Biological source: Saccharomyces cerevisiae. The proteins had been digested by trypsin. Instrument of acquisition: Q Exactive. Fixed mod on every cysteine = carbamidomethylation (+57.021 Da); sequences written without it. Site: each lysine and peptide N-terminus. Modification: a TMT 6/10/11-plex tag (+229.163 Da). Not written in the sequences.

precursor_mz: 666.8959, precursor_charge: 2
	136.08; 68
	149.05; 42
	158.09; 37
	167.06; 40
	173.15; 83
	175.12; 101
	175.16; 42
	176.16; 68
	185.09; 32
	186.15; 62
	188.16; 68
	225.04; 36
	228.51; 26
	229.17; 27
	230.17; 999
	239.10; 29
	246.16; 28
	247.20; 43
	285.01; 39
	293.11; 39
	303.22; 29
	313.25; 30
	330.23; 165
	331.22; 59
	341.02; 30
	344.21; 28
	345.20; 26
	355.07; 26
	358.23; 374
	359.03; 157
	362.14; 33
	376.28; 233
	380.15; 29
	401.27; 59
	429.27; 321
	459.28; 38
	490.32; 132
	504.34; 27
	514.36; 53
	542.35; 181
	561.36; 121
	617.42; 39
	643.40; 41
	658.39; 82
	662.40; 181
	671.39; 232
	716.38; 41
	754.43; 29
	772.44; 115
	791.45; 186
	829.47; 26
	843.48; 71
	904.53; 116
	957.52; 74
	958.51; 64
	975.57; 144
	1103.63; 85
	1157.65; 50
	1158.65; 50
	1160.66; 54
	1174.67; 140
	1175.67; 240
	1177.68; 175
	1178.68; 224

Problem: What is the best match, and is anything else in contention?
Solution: QAIETANK (confidence 0.99)

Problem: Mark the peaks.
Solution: 230.17 intact tag, 330.23 a1, 358.23 b1, 376.28 y1, 401.27 a2, 429.27 b2, 490.32 y2, 514.36 a3, 542.35 b3, 561.36 y3, 643.40 a4, 658.39 precursor-NH3^2+, 662.40 y4, 671.39 b4, 754.43 b5-H2O, 772.44 b5, 791.45 y5, 843.48 b6, 904.53 y6, 957.52 b7, 975.57 y7

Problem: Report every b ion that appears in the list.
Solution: b1, b2, b3, b4, b5, b6 and b7.